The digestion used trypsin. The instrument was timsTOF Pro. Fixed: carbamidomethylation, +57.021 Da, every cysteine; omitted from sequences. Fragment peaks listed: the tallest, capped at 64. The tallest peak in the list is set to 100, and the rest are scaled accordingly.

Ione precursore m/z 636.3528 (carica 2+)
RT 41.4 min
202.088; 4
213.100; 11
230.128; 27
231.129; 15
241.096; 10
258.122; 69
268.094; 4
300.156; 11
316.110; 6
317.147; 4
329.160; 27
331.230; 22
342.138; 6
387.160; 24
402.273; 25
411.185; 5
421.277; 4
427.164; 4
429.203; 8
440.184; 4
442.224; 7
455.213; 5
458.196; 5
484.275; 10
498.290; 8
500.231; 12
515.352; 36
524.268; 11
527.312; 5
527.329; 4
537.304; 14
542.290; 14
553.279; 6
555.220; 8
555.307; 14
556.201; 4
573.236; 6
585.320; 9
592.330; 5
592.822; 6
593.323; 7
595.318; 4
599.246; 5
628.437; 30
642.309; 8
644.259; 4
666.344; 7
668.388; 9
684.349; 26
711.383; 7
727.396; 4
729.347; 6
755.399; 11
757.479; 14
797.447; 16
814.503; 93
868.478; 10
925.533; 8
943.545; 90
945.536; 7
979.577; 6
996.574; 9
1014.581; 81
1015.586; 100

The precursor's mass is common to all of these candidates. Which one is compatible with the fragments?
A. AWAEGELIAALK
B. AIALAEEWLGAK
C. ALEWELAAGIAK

Candidate A.

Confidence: 99%
Fragment annotation:
230.128,a(2)
258.122,b(2)
300.156,int. GEL
316.110,int. EGE
329.160,b(3)
331.230,y(3)
402.273,y(4)
458.196,b(4)
515.352,y(5)
628.437,y(6)
644.259,b(6)
757.479,y(7)
814.503,y(8)
925.533,y(9)-H2O
943.545,y(9)
996.574,y(10)-H2O
1014.581,y(10)
1015.586,y(10) isotope